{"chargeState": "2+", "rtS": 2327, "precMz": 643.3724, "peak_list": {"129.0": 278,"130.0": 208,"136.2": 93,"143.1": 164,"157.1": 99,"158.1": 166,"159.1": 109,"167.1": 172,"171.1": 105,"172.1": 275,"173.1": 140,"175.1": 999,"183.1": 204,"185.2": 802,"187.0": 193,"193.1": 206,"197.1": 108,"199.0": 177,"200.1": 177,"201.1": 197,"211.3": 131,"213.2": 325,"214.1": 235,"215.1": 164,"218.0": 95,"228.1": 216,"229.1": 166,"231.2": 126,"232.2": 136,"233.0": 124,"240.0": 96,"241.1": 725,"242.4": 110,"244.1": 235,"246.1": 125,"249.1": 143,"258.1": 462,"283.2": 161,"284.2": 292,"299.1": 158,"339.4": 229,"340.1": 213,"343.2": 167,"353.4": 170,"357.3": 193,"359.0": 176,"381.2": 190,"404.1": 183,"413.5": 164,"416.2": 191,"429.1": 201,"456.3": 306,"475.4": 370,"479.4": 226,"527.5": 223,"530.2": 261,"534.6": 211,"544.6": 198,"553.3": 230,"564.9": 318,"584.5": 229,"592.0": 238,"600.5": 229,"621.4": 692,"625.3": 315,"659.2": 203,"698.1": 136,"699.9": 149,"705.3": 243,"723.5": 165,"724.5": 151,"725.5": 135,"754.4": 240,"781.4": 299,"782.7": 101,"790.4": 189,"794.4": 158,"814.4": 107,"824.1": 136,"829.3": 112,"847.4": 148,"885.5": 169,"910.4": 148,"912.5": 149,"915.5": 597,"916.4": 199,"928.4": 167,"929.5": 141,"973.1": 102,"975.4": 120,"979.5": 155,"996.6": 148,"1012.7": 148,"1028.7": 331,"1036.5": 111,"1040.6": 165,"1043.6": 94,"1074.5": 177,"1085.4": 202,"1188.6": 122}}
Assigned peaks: 175.1 -> y_1; 246.1 -> y_2; 705.3 -> y_6; 915.5 -> y_8; 1028.7 -> y_9; 258.1 -> b_2; 912.5 -> b_8; 1040.6 -> b_9; 157.1 -> y_1-H2O; 228.1 -> y_2-H2O; 240.0 -> b_2-H2O; 241.1 -> b_2-NH3; 343.2 -> a_3; 916.4 -> y_8 isotope
Potential peptides: {"TRLPLPYAQAR": "99%"}
Molecular formula: C58H96N18O15; Mass error: -0.0 ppm; Intensity explained: 21%; Order taken from the database: T1-R2, P4-L5, P6-A8

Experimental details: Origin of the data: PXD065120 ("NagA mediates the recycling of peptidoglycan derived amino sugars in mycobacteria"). Source organism: Mycolicibacterium smegmatis. Recorded for this sample: material: whole cells; medium: Middlebrook 7H9; time: mid-exponential phase (OD600 0.8); genotype: nagA deletion mutant. Digestion was done with trypsin. The mass spectrometer used for acquisition was Orbitrap Fusion. Fragments were measured at unit resolution, so match them within 0.5 m/z.